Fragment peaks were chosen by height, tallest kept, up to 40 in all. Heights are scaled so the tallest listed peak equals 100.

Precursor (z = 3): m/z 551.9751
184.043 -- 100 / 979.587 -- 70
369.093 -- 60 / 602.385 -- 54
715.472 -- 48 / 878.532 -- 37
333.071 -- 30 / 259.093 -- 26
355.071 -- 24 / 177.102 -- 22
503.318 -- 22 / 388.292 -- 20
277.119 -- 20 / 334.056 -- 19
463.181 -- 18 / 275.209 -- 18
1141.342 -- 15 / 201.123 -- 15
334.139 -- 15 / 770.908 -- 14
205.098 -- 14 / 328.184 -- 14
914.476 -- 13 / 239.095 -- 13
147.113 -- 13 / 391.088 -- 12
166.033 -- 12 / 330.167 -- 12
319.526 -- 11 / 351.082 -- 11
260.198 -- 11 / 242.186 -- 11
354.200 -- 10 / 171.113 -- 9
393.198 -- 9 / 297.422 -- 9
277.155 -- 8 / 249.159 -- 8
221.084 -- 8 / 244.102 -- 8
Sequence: LGFEEVTYIVDLKK (confidence 0.99)
Molecular formula: C78H124N16O23
Monoisotopic mass: 1652.9025 Da
Mass error: +0.6 ppm
Share of listed intensity explained: 42%
Protein match: Sterol carrier protein 2 (SCP2, Q9FMN0)
Protein positions: 44-57
Measured neutral mass: 1652.903 Da
Order not shown by the fragments: F3-V6
Fragment matches: 147.113 (y1), 171.113 (b2), 275.209 (y2), 328.184 (internal IVD), 330.167 (internal EVT), 334.139 (internal GFE), 388.292 (y3), 463.181 (internal GFEE), 503.318 (y4), 602.385 (y5), 715.472 (y6), 770.908 (y13++), 878.532 (y7), 979.587 (y8)

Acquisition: Sample: Arabidopsis thaliana. Cleavage enzyme: trypsin.